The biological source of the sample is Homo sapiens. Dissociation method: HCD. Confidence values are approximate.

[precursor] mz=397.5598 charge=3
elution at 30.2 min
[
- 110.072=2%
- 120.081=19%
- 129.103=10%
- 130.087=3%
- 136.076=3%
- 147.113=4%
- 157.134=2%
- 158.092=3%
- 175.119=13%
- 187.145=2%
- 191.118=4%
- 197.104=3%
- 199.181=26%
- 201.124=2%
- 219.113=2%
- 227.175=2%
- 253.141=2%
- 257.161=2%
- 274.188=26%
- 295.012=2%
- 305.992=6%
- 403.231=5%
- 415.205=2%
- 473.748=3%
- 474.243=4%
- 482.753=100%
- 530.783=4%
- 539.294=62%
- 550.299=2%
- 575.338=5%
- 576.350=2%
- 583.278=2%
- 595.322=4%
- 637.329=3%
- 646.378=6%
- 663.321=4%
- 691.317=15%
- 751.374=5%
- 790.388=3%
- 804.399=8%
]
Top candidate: LLGRNSFEVR
Conf.: 99%
Formula: C52H87N17O15
Theoretical neutral mass: 1189.6568 Da
Precursor mass error: +0.7 ppm
Intensity explained: 74%
Bond coverage: 8 of 9
Protein match: Cellular tumor antigen p53 (TP53, P04637)
Position in protein: 264-273
Species: Homo sapiens
Measured neutral mass: 1189.658 Da
Residues whose order the peaks leave open: G3-R4
Fragment annotation: 482.753 (y8²⁺) | 539.294 (y9²⁺) | 274.188 (y2) | 199.181 (a2) | 120.081 (immonium F) | 175.119 (y1) | 403.231 (y3) | 751.374 (y6) | 530.783 (y9-NH3²⁺) | 474.243 (y8-NH3²⁺) | 473.748 (y8-H2O²⁺) | 637.329 (y5) | 158.092 (y1-NH3) | 227.175 (b2) | 550.299 (y4) | 257.161 (y2-NH3) | 415.205 (internal-GRNS)